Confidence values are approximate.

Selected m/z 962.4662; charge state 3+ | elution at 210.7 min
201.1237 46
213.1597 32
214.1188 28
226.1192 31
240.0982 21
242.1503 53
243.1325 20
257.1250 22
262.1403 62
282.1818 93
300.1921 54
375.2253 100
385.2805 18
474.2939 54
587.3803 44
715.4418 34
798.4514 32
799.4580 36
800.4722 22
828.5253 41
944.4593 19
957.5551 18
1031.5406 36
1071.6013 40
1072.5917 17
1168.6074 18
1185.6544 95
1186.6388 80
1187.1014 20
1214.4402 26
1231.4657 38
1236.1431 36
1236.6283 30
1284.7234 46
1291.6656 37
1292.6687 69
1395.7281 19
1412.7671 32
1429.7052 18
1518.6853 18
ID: VNGGTDEENGEELQQVNNELQLVLDK via the M+1 peak
Estimated probability: 80%
Next best: VNGGTDEEN(+0.98)GEELQQVNNELQLVLDK (prob. 5%); other (prob. 15%)
Taxon: Homo sapiens
Observed mass: 2884.377 Da (M+1 peak)
Peak identities for the leading candidate: 262.1403 (y2 +DK), 375.2253 (y3 +L), 474.2939 (y4 +V), 587.3803 (y5 +L), 715.4418 (y6 +Q), 828.5253 (y7 +L), 957.5551 (y8 +E), 1071.6013 (y9 +N), 1185.6544 (y10 +N), 1284.7234 (y11 +V), 1412.7671 (y12 +Q), 214.1188 (b2 +VN), 1231.4657 (b12), 1168.6074 (y10-17), 1395.7281 (y12-17), 1214.4402 (b12-17), 213.1597 (int(LV)), 242.1503 (int(LQ)), 243.1325 (int(EL)), 257.1250 (int(QQ))

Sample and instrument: Taxonomy: Homo sapiens. Sample conditions: material: cell line; strain: HEYA8. Digestion enzyme: trypsin. Fragmentation was done with HCD.